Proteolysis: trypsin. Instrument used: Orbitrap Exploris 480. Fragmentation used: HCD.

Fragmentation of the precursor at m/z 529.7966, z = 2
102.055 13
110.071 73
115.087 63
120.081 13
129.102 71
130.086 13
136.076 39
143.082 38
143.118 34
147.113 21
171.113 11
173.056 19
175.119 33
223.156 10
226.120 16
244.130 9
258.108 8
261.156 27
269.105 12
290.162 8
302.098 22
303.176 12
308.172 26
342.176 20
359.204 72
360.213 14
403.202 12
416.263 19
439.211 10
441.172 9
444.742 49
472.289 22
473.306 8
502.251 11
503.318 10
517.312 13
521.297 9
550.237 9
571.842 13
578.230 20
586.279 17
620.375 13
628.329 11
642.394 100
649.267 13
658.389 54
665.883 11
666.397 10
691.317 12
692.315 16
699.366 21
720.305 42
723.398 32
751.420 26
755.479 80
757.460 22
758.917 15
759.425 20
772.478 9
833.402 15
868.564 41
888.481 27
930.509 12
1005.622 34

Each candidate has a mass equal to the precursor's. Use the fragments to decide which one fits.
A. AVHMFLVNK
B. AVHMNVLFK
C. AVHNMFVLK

AVHMFLVNK, listed as A. Matched fragment ions of the b and y series: 12 for A, 8 for B and 6 for C.

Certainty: near certain, 99%
Identified fragments: 110.071 [H immonium], 120.081 [F immonium], 129.102 [y1-H2O], 130.086 [y1-NH3], 143.118 [a2], 147.113 [y1], 171.113 [b2], 244.130 [y2-NH3], 261.156 [y2], 290.162 [b3-H2O], 308.172 [b3], 439.211 [b4], 444.742 [y7++], 473.306 [y4], 586.279 [b5], 620.375 [y5], 699.366 [b6], 751.420 [y6], 888.481 [y7]
Looks chimeric with: AADTSHHIIGLIPSR (3+, m/z 529.96): 143.082 [b2], 175.119 [y1], 258.108 [b3], 359.204 [y3], 472.289 [y4], 642.394 [y6], 720.305 [b7], 755.479 [y7], 868.564 [y8], 1005.622 [y9]